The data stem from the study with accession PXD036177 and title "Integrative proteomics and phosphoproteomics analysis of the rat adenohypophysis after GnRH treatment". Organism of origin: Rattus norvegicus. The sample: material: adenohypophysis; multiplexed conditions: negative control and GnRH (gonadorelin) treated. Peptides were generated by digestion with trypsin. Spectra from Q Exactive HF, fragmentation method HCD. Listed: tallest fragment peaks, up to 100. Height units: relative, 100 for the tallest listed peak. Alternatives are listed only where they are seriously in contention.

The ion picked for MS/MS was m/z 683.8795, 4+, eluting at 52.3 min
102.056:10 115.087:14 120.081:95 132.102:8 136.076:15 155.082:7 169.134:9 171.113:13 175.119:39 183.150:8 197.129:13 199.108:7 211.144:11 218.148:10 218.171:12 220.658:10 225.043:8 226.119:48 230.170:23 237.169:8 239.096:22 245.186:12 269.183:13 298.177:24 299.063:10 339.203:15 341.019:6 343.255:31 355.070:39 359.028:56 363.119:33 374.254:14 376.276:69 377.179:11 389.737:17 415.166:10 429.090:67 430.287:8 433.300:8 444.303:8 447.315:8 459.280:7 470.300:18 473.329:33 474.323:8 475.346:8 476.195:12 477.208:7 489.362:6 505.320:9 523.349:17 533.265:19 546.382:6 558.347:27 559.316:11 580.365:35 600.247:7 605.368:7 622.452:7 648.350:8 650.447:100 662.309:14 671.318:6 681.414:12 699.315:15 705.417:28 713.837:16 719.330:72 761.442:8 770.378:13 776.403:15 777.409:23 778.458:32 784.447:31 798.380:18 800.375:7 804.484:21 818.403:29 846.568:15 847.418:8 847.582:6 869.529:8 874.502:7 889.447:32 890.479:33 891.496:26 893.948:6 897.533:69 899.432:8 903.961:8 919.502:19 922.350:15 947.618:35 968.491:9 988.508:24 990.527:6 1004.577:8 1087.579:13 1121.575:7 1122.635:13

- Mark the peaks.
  [(102.056, "imm E"), (175.119, "y1"), (230.170, "tag ion"), (298.177, "int PVT"), (343.255, "b1"), (377.179, "y3"), (415.166, "int PGME"), (533.265, "y5"), (605.368, "int PPLPVT"), (622.452, "a4"), (650.447, "b4"), (662.309, "y6"), (719.330, "y7"), (818.403, "y8"), (846.568, "b6"), (889.447, "y9"), (947.618, "b7"), (988.508, "y10"), (1087.579, "y11")]

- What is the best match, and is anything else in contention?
  [+229.1629]-LPPLPVTPGMEGAGVVVAVGEGVSDR
Confidence in the match: confident, 99%

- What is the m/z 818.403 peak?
  Peak m/z 818.403 -> y8: the last 8 residues (VGEGVSDR), charge 1+.

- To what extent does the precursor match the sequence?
  The theoretical value, m/z 683.8768, yields a relative error of +3.9 ppm.

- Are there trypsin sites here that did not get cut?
  None.